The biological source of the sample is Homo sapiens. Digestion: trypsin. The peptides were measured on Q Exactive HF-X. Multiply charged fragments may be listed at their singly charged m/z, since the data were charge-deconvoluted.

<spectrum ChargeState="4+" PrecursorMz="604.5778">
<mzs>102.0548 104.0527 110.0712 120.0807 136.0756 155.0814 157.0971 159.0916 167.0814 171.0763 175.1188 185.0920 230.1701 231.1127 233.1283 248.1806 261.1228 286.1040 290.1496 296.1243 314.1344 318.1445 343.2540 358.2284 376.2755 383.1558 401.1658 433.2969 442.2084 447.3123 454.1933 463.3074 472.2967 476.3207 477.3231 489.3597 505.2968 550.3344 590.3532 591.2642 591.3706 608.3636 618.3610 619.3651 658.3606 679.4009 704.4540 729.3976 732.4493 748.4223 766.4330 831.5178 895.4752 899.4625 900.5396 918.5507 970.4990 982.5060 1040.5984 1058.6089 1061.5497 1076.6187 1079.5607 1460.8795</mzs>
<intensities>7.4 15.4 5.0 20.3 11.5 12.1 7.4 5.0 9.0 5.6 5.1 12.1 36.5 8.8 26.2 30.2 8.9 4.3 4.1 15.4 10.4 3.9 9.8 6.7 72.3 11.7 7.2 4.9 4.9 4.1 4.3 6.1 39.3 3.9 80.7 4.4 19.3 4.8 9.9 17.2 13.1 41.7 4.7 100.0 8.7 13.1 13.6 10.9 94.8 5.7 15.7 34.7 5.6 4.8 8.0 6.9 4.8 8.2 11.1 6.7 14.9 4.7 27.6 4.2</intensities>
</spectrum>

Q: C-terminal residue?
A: K, lysine.

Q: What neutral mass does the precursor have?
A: 2414.282 Da. Working: subtract the proton mass 1.00728 from the m/z, then multiply by 4.

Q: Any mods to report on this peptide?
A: The answer is yes: a TMT 6/10/11-plex tag on the N-terminus and a TMT 6/10/11-plex tag on K18.

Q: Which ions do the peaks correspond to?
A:
| m/z | ion |
|---|---|
| 376.2755 | y1 |
| 477.3231 | y2 |
| 608.3636 | y3 |
| 679.4009 | y4 |
| 766.4330 | y5 |
| 895.4752 | y6 |
| 982.5060 | y7 |
| 1079.5607 | y8 |
| 343.2540 | b1 |
| 472.2967 | b2 |
| 619.3651 | b3 |
| 732.4493 | b4 |
| 831.5178 | b5 |
| 918.5507 | b6 |
| 1076.6187 | b8 |
| 590.3532 | y3-H2O |
| 748.4223 | y5-H2O |
| 1061.5497 | y8-H2O |
| 900.5396 | b6-H2O |
| 1058.6089 | b8-H2O |
| 591.3706 | a3 |
| 704.4540 | a4 |
| 155.0814 | internal-GP |
| 157.0971 | internal-PS-CO |
| 167.0814 | internal-PS-H2O |
| 185.0920 | internal-PS |
| 233.1283 | internal-PY-CO |
| 261.1228 | internal-PY |
| 296.1243 | internal-PSE-H2O |
| 314.1344 | internal-PSE |
| 318.1445 | internal-GPY |
| 401.1658 | internal-PSES |
| 102.0548 | imm E |
| 104.0527 | imm M |
| 120.0807 | imm F |
| 136.0756 | imm Y |
| 230.1701 | cleaved tag |

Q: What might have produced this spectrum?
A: (tmt)-LEFIVSTGPYPSESAMTK(tmt), probability 0.99

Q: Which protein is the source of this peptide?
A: Protein-glutamine gamma-glutamyltransferase E (TGM3, Q08188), residues 54 to 71.